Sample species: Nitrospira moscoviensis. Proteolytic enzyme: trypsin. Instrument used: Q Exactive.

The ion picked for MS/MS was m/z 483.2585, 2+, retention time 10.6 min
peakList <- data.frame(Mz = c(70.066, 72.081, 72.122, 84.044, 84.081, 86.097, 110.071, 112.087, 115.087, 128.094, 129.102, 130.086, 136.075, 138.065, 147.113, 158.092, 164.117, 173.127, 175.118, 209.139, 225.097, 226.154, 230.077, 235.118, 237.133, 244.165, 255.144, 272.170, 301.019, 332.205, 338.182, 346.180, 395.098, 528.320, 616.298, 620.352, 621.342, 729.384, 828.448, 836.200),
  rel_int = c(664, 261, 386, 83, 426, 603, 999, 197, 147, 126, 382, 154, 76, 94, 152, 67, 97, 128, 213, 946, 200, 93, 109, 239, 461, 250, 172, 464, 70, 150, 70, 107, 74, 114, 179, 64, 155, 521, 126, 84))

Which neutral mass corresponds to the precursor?
The m/z less the proton mass (1.00728), all multiplied by 2, is 964.502 Da.

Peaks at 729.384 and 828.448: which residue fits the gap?
The gap equals 99.064 and corresponds to valine (V), which has a residue mass of 99.068.

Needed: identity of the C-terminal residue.
Arginine [R].

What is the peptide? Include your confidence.
HVLGTGEPR, 0.99

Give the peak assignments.
ion	m/z
immonium H	110.071
a2	209.139
immonium P	70.066
immonium L/I	86.097
y7	729.384
y2	272.170
b2	237.133
immonium V	72.081
y1	175.118
immonium R-NH3	112.087
y6	616.298
y2-NH3	255.144
b3-H2O	332.205
y8	828.448
immonium E-H2O	84.044
y1-NH3	158.092

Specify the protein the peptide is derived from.
protein-glutamate O-methyltransferase (NITMOv2_3903, A0A0K2GH53), residues 1063 to 1071.